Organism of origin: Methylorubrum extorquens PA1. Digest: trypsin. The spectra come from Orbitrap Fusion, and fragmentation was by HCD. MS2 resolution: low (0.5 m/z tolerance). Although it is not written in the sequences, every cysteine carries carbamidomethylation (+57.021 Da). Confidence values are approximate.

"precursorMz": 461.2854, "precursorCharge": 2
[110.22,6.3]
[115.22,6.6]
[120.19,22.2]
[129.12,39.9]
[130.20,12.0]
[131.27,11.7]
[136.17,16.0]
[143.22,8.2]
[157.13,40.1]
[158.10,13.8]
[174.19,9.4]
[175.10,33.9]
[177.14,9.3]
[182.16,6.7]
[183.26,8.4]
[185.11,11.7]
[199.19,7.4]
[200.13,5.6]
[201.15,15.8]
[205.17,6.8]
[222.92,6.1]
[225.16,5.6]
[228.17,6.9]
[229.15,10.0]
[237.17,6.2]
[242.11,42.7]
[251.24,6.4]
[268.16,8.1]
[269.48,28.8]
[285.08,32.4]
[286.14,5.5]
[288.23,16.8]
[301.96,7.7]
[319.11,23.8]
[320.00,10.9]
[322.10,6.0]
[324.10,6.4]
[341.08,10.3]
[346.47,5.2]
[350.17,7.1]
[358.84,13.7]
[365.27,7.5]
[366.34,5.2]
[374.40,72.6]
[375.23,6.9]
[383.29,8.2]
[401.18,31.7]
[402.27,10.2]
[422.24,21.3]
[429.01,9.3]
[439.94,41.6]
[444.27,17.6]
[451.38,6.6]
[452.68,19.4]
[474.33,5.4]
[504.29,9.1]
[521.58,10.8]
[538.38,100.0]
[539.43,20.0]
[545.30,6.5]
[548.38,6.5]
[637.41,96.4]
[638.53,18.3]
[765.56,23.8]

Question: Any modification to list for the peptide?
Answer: Yes. Modification entry: carbamylation on the N-terminus.

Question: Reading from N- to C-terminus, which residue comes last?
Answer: It is arginine (R).

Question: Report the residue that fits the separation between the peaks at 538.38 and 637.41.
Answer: The gap equals 99.03 and corresponds to valine (V), which has a residue mass of 99.07.

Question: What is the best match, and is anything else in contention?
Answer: {"(carb)-LQVHLLR": "85%"}

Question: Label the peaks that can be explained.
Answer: {"immonium H": 110.22, "a1": 129.12, "b1": 157.13, "y1": 175.10, "b2-NH3": 268.16, "b2": 285.08, "y2": 288.23, "b6++": 374.40, "y3-H2O or y6++": 383.29, "y3": 401.18, "y3 M+1": 402.27, "b4-NH3": 504.29, "y4": 538.38, "y4 M+1": 539.43, "y5": 637.41, "y5 M+1": 638.53, "y6": 765.56}

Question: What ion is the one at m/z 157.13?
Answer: mz=157.13; ion=b1; description=the first residue (L), charge 1+

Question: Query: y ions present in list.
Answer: y1, y2, y3, y4, y5 and y6.

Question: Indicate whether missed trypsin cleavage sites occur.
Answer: None present.

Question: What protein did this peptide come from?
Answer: DNA-binding response regulator (BK022_03690, A0A1S1P7V3), residues 114 to 120 (other genes whose proteins hold it: 1).